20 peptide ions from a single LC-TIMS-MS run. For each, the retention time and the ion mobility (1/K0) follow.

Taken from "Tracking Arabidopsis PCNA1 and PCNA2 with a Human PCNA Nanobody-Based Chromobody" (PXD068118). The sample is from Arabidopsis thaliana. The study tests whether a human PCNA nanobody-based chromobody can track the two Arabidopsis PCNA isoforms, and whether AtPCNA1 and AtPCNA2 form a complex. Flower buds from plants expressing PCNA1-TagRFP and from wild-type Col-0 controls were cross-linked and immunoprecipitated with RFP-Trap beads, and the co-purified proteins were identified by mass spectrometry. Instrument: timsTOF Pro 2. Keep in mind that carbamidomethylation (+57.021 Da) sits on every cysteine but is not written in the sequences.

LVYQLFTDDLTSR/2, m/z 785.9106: 66.0 min, 1/K0 1.049
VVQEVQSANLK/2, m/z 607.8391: 16.8 min, 1/K0 0.905
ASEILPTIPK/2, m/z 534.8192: 43.9 min, 1/K0 0.854
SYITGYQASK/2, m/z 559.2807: 18.0 min, 1/K0 0.883
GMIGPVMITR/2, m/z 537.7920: 47.9 min, 1/K0 0.870
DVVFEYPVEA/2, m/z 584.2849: 60.4 min, 1/K0 0.896
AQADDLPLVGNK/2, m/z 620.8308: 35.2 min, 1/K0 0.885
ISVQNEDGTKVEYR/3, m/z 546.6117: 16.7 min, 1/K0 0.833
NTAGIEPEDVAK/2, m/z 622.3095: 20.2 min, 1/K0 0.919
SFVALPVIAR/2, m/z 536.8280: 62.7 min, 1/K0 0.857
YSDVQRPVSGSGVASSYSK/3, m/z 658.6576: 16.4 min, 1/K0 0.864
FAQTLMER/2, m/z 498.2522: 25.3 min, 1/K0 0.824
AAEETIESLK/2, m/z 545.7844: 23.1 min, 1/K0 0.858
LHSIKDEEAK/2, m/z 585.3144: 12.0 min, 1/K0 0.945
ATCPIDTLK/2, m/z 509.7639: 23.9 min, 1/K0 0.837
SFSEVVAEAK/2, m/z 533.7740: 26.9 min, 1/K0 0.848
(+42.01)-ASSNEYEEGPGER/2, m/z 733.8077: 15.1 min, 1/K0 0.969
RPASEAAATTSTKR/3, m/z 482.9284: 10.8 min, 1/K0 0.820
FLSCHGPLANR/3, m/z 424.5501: 21.9 min, 1/K0 0.765
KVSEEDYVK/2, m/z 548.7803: 12.9 min, 1/K0 0.895